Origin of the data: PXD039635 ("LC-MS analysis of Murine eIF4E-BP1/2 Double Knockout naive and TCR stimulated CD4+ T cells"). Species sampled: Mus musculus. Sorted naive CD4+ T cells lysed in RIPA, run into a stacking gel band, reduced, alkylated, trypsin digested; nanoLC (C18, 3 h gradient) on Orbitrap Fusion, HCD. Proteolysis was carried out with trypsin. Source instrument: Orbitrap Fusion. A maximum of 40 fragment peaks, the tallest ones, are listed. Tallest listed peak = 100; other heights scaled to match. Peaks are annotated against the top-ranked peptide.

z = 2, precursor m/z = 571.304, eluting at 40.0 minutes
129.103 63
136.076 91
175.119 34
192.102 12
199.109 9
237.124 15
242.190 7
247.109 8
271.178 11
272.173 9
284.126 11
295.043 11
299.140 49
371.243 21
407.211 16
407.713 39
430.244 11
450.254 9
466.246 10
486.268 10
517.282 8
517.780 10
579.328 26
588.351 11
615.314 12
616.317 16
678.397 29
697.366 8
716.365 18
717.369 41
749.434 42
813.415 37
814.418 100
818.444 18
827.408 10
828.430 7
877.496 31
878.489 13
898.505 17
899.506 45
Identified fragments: 175.12 -> y1 +R | 466.25 -> y3 +QY | 579.33 -> y4 +I | 678.40 -> y5 +V | 749.43 -> y6 +A | 877.50 -> y7 +Q | 247.11 -> b2-H2O | 237.12 -> a2 | 136.08 -> imm Y
Match: YTQAVIQYR
Match probability: 0.99
Competing matches: -
Elemental formula: C52H80N14O15 | Intensity explained: 30% | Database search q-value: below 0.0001 | From protein: Peptidyl-prolyl cis-trans isomerase FKBP5 (Fkbp5, Q64378) | Location: 284-292 | Organism: Mus musculus | Measured neutral mass: 1140.593 Da
Apparently also in the isolation window: YYPTEDVPR [z=2] - 272.17 -> y2 | 371.24 -> y3 | 486.27 -> y4 | 615.31 -> y5 | 716.37 -> y6 | 813.42 -> y7